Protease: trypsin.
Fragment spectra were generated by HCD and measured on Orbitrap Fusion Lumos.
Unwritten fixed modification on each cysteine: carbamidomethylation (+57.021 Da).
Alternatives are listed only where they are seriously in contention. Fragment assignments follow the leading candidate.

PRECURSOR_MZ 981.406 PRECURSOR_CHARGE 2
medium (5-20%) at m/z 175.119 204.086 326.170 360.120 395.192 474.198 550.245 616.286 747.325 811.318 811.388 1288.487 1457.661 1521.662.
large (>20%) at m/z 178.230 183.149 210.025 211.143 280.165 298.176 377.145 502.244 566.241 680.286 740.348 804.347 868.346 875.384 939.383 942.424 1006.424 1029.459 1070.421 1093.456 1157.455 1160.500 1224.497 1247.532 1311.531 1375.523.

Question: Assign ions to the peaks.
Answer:
m/z 175.119: y1 +R
m/z 566.241: y4 +PM[Oxidation]M[Oxidation]
m/z 680.286: y5 +N
m/z 811.318: y6 +M
m/z 868.346: y7 +G
m/z 939.383: y8 +A
m/z 1070.421: y9 +M
m/z 1157.455: y10 +S
m/z 1288.487: y11 +M
m/z 1375.523: y12 +S
m/z 377.145: b3 +FND
m/z 474.198: b4 +P
m/z 502.244: y4-CH4SO
m/z 616.286: y5-CH4SO
m/z 747.325: y6-CH4SO
m/z 804.347: y7-CH4SO
m/z 875.384: y8-CH4SO
m/z 1006.424: y9-CH4SO
m/z 1093.456: y10-CH4SO
m/z 1224.497: y11-CH4SO
m/z 1311.531: y12-CH4SO
m/z 1521.662: y14-CH4SO
m/z 360.120: b3-NH3
m/z 280.165: PLS-H2O internal
m/z 298.176: PLS internal
m/z 326.170: DPL internal

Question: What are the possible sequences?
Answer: FNDPLSMSMAGMNPM[Oxidation]M[Oxidation]R
Confidence: 0.95
Not ruled out: none